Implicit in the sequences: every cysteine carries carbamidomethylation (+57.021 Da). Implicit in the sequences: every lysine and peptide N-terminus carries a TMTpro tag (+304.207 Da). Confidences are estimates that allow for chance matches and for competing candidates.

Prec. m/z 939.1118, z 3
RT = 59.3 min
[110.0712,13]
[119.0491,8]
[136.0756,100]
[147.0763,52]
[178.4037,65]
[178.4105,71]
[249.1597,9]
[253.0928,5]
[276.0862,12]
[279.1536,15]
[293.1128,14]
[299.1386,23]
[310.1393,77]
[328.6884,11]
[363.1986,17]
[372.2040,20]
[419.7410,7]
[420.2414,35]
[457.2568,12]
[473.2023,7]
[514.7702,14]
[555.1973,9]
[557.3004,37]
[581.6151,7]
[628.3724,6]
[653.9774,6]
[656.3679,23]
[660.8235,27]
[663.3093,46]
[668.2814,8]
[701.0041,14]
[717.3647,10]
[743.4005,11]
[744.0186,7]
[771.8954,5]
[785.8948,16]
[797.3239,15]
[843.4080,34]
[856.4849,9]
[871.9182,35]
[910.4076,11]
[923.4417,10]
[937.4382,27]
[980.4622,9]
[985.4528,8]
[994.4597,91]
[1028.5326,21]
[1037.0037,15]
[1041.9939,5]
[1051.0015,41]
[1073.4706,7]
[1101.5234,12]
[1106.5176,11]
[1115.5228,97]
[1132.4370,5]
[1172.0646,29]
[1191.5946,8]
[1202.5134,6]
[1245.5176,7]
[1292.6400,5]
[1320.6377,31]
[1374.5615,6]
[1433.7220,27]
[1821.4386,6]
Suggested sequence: DHVSLGDYEIHDGMNLELYYQ [very high, 99%]
Molecular formula: C119[13C]7H184N28[15N]2O41S; Intensity explained: 71%; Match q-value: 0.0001; Taxon: Homo sapiens; Observed mass: 2814.314 Da
Interpreted peaks:
136.0756  immonium Y
1115.5228  b17(2+)
994.4597  b15(2+)
310.1393  y2
147.0763  y1
1051.0015  b16(2+)
557.3004  b2
420.2414  b1
871.9182  b13(2+)
843.4080  b12(2+)
1320.6377  b9
1172.0646  b18(2+)
937.4382  b14(2+)
660.8235  b9(2+)
1433.7220  b10
656.3679  b3
1028.5326  b7
372.2040  b4(2+)
363.1986  b4-H2O(2+)
785.8948  b11(2+)
279.1536  b2(2+)
293.1128  y2-NH3
514.7702  b7(2+)
110.0712  immonium H
457.2568  b6(2+)
328.6884  b3(2+)
1106.5176  b17-H2O(2+)
743.4005  b4
717.3647  b10(2+)
856.4849  b5
985.4528  b15-H2O(2+)
1191.5946  b8
419.7410  b5-H2O(2+)
473.2023  y3
628.3724  a3
1041.9939  b16-H2O(2+)
1292.6400  a9
253.0928  internal HD

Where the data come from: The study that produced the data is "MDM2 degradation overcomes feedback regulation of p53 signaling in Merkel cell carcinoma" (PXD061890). Species: Homo sapiens. Cells lysed in 8 M urea/EPPS, reduced (TCEP), alkylated (iodoacetamide), methanol-chloroform precipitated, trypsin digested, TMT labelled and fractionated; analysed on Orbitrap Fusion Lumos. The peptides come from proteins digested with trypsin. Instrument: Orbitrap Fusion Lumos (fragmentation by HCD).